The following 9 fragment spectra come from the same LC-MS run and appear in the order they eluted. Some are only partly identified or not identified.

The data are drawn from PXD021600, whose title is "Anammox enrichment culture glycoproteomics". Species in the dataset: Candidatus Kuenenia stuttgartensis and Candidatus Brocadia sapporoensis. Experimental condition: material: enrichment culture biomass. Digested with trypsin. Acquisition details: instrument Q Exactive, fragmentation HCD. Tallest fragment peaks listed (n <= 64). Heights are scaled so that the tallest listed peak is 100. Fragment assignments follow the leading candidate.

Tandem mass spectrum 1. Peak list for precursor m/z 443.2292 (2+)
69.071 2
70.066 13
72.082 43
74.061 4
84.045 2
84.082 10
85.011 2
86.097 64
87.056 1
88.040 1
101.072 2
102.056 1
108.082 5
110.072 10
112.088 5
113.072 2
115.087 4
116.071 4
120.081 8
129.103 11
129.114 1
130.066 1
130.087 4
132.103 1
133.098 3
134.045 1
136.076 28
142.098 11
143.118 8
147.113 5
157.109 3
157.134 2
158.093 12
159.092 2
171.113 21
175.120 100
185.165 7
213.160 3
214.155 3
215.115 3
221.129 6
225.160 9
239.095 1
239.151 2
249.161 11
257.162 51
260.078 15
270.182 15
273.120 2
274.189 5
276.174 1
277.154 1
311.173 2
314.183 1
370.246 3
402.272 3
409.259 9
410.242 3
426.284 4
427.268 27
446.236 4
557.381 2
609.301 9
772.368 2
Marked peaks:
m/z 72.082: V immonium
m/z 86.097: L/I immonium
m/z 88.040: D immonium
m/z 112.088: R-NH3 immonium
m/z 129.114: R immonium
m/z 136.076: Y immonium
m/z 157.109: y1-H2O+
m/z 158.093: y1-NH3+
m/z 175.120: y1+
m/z 249.161: a2+
m/z 273.120: y2-NH3+
m/z 277.154: b2+
m/z 446.236: y4+
m/z 609.301: y5+
m/z 772.368: y6+
Matches:
1. IYYGVDR, 0.50

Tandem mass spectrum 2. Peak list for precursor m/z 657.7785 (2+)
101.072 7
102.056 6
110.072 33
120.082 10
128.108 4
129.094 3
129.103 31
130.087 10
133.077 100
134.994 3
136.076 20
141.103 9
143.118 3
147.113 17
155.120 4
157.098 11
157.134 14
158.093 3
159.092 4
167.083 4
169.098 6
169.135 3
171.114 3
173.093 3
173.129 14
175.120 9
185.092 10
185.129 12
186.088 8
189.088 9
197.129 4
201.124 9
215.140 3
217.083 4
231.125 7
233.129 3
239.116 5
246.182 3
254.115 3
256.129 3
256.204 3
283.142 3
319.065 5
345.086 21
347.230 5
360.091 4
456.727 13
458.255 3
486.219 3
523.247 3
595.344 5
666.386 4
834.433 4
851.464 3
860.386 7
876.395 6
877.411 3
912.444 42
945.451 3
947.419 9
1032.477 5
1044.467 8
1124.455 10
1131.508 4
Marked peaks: -
Matches: not identified

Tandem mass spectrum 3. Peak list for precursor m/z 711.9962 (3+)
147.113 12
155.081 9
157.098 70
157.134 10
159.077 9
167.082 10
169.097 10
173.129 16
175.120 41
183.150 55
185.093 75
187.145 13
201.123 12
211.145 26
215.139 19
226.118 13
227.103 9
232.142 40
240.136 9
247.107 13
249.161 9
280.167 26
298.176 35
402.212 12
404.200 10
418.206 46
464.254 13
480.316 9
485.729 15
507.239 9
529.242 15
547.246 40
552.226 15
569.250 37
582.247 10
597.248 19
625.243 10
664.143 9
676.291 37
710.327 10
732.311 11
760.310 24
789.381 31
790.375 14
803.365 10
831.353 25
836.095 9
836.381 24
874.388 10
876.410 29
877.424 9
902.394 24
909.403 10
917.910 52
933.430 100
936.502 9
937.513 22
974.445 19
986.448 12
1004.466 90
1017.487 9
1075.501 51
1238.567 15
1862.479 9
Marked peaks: -
Matches: no reliable match

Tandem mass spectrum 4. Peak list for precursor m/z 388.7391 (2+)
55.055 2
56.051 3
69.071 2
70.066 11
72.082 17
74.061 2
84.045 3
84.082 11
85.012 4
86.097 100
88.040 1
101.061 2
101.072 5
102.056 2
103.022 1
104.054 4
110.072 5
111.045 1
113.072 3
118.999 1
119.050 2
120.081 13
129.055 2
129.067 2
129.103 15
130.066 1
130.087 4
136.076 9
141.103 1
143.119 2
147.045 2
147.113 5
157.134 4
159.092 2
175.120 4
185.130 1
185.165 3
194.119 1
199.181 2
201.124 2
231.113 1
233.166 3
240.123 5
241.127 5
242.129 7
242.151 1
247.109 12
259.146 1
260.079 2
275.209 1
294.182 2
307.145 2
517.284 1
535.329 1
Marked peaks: -
Matches: none found

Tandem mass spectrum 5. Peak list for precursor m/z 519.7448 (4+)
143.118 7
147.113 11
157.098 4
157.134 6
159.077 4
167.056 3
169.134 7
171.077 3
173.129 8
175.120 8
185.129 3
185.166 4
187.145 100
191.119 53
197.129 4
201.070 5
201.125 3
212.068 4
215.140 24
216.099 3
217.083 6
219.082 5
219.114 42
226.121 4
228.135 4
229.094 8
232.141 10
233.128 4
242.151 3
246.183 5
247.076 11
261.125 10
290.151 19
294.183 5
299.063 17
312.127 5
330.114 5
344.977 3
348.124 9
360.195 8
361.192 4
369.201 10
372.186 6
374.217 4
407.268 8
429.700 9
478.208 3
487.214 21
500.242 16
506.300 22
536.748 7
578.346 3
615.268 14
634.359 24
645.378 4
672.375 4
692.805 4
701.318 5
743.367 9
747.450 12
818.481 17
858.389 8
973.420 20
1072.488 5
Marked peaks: -
Matches: not identified

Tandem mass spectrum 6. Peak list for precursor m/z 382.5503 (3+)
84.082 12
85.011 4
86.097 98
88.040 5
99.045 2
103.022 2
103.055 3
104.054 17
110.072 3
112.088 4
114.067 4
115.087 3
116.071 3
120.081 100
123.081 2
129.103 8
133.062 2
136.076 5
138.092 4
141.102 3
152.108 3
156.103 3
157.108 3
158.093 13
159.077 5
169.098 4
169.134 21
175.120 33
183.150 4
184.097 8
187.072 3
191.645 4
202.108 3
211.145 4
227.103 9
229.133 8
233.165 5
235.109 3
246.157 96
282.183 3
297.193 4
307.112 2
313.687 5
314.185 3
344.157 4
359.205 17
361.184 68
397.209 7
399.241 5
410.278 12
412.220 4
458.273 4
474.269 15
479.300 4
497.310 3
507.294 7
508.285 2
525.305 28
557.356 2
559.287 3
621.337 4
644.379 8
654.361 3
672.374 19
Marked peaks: -
Matches: none found

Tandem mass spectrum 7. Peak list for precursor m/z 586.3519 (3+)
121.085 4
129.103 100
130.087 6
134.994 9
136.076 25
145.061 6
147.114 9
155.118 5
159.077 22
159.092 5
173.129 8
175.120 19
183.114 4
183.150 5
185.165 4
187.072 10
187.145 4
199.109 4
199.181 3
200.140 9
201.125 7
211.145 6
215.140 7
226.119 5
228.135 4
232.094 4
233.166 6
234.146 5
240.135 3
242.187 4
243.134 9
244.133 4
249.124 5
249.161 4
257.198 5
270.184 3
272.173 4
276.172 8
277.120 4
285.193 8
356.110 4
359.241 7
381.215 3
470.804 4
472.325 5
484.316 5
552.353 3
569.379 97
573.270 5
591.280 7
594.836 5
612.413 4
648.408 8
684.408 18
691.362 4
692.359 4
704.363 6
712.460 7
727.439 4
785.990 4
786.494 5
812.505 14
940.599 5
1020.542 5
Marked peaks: -
Matches: no confident match

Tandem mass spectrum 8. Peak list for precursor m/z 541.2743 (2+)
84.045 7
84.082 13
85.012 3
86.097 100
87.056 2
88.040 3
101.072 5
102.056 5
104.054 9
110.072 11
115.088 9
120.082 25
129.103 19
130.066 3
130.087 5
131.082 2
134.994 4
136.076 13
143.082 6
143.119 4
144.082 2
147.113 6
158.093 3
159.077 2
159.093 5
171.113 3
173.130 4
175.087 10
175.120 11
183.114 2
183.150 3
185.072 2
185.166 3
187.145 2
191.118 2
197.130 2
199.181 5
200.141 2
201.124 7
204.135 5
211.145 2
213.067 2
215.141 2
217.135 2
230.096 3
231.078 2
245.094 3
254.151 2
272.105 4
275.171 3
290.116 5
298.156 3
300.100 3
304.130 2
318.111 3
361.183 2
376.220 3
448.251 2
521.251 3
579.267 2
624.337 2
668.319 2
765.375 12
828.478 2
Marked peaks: -
Matches: unassigned

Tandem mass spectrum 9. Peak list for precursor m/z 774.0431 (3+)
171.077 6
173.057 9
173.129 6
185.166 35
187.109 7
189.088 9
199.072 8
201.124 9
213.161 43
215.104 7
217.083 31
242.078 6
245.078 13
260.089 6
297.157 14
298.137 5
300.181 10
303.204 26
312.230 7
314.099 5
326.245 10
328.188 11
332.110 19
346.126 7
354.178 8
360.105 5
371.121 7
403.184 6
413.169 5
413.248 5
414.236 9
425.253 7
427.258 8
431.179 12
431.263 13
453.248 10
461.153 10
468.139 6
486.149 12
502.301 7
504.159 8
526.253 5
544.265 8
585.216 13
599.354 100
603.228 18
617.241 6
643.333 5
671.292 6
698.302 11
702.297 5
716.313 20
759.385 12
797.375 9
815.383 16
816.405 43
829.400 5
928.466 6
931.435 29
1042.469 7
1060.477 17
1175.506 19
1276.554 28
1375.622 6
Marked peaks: -
Matches: no confident match